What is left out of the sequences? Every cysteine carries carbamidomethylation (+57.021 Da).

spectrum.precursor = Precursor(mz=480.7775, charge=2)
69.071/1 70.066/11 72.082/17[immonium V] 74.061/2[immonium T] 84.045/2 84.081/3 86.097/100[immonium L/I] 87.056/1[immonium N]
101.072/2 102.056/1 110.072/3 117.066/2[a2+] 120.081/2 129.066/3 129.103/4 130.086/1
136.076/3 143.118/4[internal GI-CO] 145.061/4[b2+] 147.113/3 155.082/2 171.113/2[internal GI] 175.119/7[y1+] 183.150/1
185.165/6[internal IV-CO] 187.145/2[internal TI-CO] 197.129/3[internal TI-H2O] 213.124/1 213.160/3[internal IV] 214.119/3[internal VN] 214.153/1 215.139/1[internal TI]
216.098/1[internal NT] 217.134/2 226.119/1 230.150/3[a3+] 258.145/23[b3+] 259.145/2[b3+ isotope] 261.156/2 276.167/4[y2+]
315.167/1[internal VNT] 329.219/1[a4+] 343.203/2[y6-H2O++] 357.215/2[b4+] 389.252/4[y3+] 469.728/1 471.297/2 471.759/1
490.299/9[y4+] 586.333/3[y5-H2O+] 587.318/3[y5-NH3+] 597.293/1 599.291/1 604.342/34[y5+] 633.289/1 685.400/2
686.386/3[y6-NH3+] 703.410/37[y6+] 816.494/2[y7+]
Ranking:
- SGIVNTITR (firm)
Calculated mass: 959.5400 Da | Precursor error: +0.5 ppm | Matched intensity: 84% | Backbone bonds with an ion: 7 of 8 | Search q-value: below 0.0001 | Residues the ladder does not order: S1-G2

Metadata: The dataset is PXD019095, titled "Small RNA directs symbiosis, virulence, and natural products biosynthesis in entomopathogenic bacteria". The sample derives from Photorhabdus laumondii. The sample was digested using trypsin. Data were collected on Q Exactive.